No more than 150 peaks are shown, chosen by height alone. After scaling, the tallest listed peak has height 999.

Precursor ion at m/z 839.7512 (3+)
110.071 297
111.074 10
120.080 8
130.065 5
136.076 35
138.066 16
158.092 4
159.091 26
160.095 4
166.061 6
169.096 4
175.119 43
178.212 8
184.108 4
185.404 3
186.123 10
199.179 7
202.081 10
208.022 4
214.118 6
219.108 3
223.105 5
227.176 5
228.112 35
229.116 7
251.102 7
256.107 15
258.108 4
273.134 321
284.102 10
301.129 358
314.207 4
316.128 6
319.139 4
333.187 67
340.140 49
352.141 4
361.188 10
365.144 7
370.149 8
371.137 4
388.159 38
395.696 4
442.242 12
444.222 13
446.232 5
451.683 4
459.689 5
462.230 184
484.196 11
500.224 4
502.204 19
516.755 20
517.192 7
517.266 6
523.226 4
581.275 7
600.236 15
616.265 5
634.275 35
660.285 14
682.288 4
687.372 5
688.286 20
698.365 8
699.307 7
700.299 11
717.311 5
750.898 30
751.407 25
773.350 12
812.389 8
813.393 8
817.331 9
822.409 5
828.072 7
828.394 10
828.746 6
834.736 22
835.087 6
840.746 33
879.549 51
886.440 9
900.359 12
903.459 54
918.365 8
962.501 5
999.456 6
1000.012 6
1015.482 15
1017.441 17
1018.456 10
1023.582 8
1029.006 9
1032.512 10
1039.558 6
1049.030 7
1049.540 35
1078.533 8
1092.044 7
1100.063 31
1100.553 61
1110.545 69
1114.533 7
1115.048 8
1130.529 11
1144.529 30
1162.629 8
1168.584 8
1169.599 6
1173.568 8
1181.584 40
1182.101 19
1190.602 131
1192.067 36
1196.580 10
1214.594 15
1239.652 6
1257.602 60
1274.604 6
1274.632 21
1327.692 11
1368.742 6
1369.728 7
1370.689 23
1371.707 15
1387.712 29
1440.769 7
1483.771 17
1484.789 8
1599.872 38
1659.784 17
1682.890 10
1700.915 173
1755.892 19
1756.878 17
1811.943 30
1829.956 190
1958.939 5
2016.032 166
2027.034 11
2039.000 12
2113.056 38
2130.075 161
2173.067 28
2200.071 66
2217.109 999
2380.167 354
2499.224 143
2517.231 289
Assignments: 110.071 -> H immonium, 111.074 -> H immonium iso1, 136.076 -> Y immonium, 158.092 -> y1-NH3, 159.091 -> W immonium, 160.095 -> W immonium iso1, 175.119 -> y1, 199.179 -> int(LI-CO), 202.081 -> int(SN), 223.105 -> y4-NH3++, 227.176 -> int(LI), 251.102 -> int(YS), 273.134 -> a2, 301.129 -> b2, 314.207 -> int(TVL), 316.128 -> int(WE), 333.187 -> y3, 365.144 -> int(YSN), 370.149 -> b3-H2O, 388.159 -> b3, 395.696 -> y7++, 442.242 -> int(LRGD), 444.222 -> y4-H2O, 459.689 -> b7++, 462.230 -> y4, 484.196 -> b4-H2O, 500.224 -> b8-H2O++, 502.204 -> b4, 516.755 -> y9++, 581.275 -> y10++, 616.265 -> y6-H2O, 634.275 -> y6, 660.285 -> a5, 688.286 -> b5, 750.898 -> y13++, 773.350 -> y7-NH3, 817.331 -> b6, 886.440 -> y8-NH3, 900.359 -> b7-H2O, 903.459 -> y8, 918.365 -> b7, 1000.012 -> y17-NH3++, 1015.482 -> y9-NH3, 1017.441 -> b8, 1032.512 -> y9, 1100.063 -> y19-H2O++, 1100.553 -> y19-NH3++, 1130.529 -> b9, 1144.529 -> y10-NH3, 1181.584 -> y20-H2O++, 1190.602 -> y20++, 1257.602 -> y11-NH3, 1274.632 -> y11, 1370.689 -> y12-NH3, 1387.712 -> y12, 1483.771 -> y13-NH3, 1599.872 -> y14, 1682.890 -> y15-H2O, 1700.915 -> y15, 1811.943 -> y16-H2O, 1829.956 -> y16, 2016.032 -> y17, 2039.000 -> b17-NH3, 2113.056 -> y18-NH3, 2130.075 -> y18, 2200.071 -> y19-NH3, 2217.109 -> y19, 2380.167 -> y20, 2517.231 -> precursor
Candidate sequences:
#1 HYSNWETVLILEELRGDEGTR | 0.99
Molecular formula: C110H169N31O37 | Precursor error: +0.9 ppm | Share of listed intensity explained: 82% | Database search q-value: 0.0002 | Precursor neutral mass: 2516.232 Da | Stretches of unproven order: G16-D17, G19-T20

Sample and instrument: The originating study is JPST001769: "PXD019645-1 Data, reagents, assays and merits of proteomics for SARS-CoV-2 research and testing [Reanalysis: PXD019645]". Digestion enzyme: trypsin. The data come from Orbitrap Fusion Lumos.